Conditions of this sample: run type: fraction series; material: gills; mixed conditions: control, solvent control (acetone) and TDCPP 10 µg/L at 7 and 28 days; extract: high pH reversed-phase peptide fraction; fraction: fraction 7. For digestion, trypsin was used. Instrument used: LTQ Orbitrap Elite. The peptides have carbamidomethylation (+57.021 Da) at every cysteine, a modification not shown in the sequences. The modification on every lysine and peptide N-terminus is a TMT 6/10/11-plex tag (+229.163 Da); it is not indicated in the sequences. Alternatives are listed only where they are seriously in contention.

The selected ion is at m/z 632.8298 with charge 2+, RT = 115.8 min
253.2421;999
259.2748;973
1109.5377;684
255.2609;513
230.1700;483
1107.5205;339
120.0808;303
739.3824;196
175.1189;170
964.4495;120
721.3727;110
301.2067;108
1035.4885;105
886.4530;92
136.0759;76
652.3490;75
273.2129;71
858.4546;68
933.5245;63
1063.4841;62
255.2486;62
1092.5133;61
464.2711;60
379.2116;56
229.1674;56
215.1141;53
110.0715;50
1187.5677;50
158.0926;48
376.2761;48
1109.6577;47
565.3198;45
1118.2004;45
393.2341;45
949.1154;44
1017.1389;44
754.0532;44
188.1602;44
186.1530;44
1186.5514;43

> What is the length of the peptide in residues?
The peptide has 9 residues.

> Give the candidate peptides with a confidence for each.
AYTSSFFGR 0.99

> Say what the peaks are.
120.08 -> Imm-F, 136.08 -> Imm-Y, 158.09 -> y1-17, 175.12 -> y1, 215.11 -> y2-17, 230.17 -> whole tag, 273.21 -> a1, 301.21 -> b1, 379.21 -> y3, 464.27 -> b2, 565.32 -> b3, 652.35 -> b4, 721.37 -> b5-18, 739.38 -> b5, 858.45 -> a6, 886.45 -> b6, 964.45 -> y8

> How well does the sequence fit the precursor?
Calculated m/z: 632.8298; error: 0.0 ppm.

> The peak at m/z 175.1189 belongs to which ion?
m/z 175.1189, ion y1, the last residue (R), charge 1+.

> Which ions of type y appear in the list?
y1, y3 and y8.